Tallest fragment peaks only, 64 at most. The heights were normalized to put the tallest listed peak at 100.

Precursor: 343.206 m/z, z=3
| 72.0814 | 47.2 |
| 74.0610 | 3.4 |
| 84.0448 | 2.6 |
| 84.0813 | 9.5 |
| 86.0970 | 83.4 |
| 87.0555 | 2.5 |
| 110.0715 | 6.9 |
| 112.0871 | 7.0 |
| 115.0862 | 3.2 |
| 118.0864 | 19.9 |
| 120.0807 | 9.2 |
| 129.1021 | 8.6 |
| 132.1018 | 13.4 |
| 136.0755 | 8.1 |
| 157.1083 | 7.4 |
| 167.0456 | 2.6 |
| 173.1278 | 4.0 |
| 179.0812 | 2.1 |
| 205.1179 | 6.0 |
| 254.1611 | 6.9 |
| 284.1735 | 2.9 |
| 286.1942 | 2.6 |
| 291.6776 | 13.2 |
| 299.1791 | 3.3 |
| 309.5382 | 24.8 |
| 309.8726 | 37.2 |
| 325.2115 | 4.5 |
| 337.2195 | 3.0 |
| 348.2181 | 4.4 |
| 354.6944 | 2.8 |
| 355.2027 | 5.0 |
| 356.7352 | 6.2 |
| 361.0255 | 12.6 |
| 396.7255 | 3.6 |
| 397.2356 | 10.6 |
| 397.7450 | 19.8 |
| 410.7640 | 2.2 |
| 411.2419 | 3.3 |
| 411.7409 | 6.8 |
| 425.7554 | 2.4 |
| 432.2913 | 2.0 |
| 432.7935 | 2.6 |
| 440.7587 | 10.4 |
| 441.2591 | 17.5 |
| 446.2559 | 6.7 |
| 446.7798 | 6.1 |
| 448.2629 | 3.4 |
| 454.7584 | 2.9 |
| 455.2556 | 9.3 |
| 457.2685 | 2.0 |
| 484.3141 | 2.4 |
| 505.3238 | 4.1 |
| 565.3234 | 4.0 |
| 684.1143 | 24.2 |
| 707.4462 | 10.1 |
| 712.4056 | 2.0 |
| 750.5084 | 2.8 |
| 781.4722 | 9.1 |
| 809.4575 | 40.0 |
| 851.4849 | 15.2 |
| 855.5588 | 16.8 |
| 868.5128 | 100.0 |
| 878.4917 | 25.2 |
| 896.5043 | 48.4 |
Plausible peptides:
* RPTARINSI - 0.99
Molecular formula: C43H78N16O13; Theoretical neutral mass: 1026.5934 Da; Explained intensity: 41%; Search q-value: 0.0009; Source protein: Mediator of RNA polymerase II transcription subunit 23 (MED23, Q9ULK4); Residues the ladder does not order: R1-P2, A4-R5, N7-S8
Marked peaks: a8+ 868.5128; imm L/I 86.0970; b8+ 896.5043; b8-H2O+ 878.4917; y1+ 132.1018; b5++ 291.6776; imm R-NH3 112.0871; b2+ 254.1611; y4+ 446.2559; b3+ 355.2027; b6++ 348.2181; b5-NH3+ 565.3234; b7-NH3++ 396.7255; imm T 74.0610; imm N 87.0555

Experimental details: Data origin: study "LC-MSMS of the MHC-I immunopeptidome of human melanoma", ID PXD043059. This sample is of Homo sapiens origin. Enzyme field: none; sample not digested. Instrument: orbitrap.